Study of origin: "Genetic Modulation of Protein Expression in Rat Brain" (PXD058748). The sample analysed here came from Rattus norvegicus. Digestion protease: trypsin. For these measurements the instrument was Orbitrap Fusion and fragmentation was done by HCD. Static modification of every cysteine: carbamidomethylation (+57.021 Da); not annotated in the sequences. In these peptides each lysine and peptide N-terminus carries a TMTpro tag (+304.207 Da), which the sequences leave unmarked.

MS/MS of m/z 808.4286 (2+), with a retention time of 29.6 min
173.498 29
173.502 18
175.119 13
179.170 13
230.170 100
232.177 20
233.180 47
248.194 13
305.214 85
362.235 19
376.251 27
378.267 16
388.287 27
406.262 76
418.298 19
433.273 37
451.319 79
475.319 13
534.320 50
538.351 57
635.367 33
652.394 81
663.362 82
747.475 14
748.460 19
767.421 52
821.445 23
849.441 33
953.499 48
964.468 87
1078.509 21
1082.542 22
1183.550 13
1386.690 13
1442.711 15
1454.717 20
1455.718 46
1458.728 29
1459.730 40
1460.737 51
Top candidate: TQEWDNSK (99%)
Modifications: only the fixed ones; Elemental formula: C58[13C]14H112N14[15N]4O23; Monoisotopic mass: 1614.8499 Da; Precursor mass error: -4.5 ppm; Bonds covered: 7 of 7; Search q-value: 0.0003; Order not shown by the fragments: none
Interpreted peaks:
m/z 451.319: y1
m/z 538.351: y2
m/z 652.394: y3
m/z 767.421: y4
m/z 953.499: y5
m/z 1082.542: y6
m/z 406.262: b1
m/z 534.320: b2
m/z 663.362: b3
m/z 849.441: b4
m/z 964.468: b5
m/z 1078.509: b6
m/z 378.267: a1
m/z 635.367: a3
m/z 821.445: a4
m/z 305.214: whole tag